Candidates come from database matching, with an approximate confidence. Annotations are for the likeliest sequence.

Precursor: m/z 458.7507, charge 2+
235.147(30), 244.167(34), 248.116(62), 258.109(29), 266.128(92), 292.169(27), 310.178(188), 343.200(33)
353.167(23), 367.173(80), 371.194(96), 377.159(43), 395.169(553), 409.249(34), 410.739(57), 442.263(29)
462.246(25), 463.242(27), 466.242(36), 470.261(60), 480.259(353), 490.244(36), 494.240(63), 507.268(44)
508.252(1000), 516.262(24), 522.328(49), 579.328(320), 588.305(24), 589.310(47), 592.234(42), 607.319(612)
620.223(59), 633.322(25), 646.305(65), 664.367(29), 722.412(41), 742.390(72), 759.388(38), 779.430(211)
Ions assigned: 310.18 is y2 | 409.25 is y3 | 522.33 is y4 | 722.41 is y6 | 779.43 is y7 | 266.13 is b3 | 395.17 is b4 | 508.25 is b5 | 607.32 is b6 | 248.12 is b3-H2O | 377.16 is b4-H2O | 490.24 is b5-H2O | 589.31 is b6-H2O | 367.17 is a4 | 480.26 is a5 | 579.33 is a6 | 258.11 is GAE internal | 371.19 is GAEI internal
Peptide candidates:
* HGAEIVYK | 0.99
PTMs: none
Theoretical neutral mass: 915.4814 Da
Mass error: +5.9 ppm
Backbone bonds with an ion: 6 of 7
Source protein: Microtubule-associated protein tau (MAPT, P10636)
Position in protein: 705-712
Neutral mass: 915.487 Da
Peptide ends: one end was not made by the enzyme

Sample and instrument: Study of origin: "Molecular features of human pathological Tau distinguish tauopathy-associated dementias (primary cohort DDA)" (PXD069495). Taxon: Homo sapiens. Cleaved with trypsin. Mass spectrometer: timsTOF Pro.